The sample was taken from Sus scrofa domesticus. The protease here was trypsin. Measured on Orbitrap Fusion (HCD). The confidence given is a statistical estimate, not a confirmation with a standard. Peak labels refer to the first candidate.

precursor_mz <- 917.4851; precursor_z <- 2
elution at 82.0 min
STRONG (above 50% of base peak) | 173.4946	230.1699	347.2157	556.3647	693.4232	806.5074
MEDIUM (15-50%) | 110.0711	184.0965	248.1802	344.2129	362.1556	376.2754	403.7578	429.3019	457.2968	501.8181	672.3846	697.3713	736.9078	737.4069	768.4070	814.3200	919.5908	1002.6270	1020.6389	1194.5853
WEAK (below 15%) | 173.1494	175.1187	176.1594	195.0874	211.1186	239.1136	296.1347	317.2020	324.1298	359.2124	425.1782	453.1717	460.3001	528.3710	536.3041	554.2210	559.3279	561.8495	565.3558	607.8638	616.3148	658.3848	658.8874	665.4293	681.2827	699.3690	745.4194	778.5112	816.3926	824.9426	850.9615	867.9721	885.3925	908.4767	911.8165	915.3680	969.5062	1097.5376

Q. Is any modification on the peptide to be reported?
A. Modified: yes (a TMT 6/10/11-plex tag on the N-terminus and succinylation on K12).

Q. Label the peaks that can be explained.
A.
| m/z | ion |
|---|---|
| 362.1556 | y2 +K(succ)D |
| 814.3200 | y6 |
| 915.3680 | y7 +T |
| 344.2129 | b1 +(tmt)-N |
| 457.2968 | b2 +L |
| 556.3647 | b3 +V |
| 693.4232 | b4 +H |
| 806.5074 | b5 +I |
| 919.5908 | b6 +I |
| 460.3001 | b6^2 |
| 1020.6389 | b7 +T |
| 607.8638 | b9^2 +HG |
| 672.3846 | b10^2 +E |
| 736.9078 | b11^2 +E |
| 850.9615 | b12^2 +K(succ) |
| 1002.6270 | b7-H2O |
| 501.8181 | b7-H2O^2 |
| 429.3019 | a2 |
| 528.3710 | a3 |
| 665.4293 | a4 |
| 778.5112 | a5 |
| 908.4767 | prec-H2O^2 |
| 195.0874 | internal HG |
| 211.1186 | internal TH-CO |
| 239.1136 | internal TH |
| 296.1347 | internal THG |
| 324.1298 | internal HGE |
| 425.1782 | internal THGE |
| 453.1717 | internal HGEE |
| 110.0711 | imm H |
| 230.1699 | intact tag |
| 737.4069 | b11^2 13C |

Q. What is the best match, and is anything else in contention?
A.
- (tmt)-NLVHIITHGEEK(succ)D (highly likely)

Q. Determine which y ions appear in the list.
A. y2, y6 and y7.

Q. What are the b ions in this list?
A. b1, b2, b3, b4, b5, b6, b7, b9, b10, b11 and b12.